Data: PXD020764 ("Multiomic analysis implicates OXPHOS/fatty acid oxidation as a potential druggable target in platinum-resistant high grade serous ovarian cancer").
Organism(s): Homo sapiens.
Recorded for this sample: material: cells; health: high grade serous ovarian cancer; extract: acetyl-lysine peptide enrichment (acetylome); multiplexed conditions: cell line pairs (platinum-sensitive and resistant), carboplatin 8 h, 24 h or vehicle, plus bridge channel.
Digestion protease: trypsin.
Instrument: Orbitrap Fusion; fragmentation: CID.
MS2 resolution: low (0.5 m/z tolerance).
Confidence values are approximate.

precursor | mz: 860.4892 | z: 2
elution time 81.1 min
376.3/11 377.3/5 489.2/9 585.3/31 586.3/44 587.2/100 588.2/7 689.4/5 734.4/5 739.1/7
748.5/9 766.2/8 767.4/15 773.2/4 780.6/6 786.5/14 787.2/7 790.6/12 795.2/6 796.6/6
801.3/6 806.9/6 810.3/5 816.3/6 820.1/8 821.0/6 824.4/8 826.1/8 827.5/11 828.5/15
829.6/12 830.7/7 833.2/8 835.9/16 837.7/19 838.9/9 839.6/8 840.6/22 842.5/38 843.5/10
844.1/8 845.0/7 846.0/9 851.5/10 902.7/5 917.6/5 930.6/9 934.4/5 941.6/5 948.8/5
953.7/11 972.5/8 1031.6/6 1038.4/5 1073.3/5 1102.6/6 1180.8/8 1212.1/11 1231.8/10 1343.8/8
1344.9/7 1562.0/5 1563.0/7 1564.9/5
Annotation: 376.3 y(1); 489.2 y(2); 689.4 y(4); 767.4 b(4); 790.6 y(5); 851.5 precursor-H2O(2+); 930.6 b(5); 953.7 y(6); 1031.6 b(6); 1102.6 b(7); 1180.8 y(8); 1231.8 b(8); 1343.8 y(9)
Interpretation: (tmt)-FYGK(ac)YTAEIK(tmt), very likely, 90%
Calculated mass: 1718.9649 Da
Precursor mass error: -0.6 ppm
Bonds covered: 8 of 9
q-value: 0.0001
Protein's organism: Homo sapiens
Neutral mass: 1718.964 Da
Residues the ladder does not order: G3-K4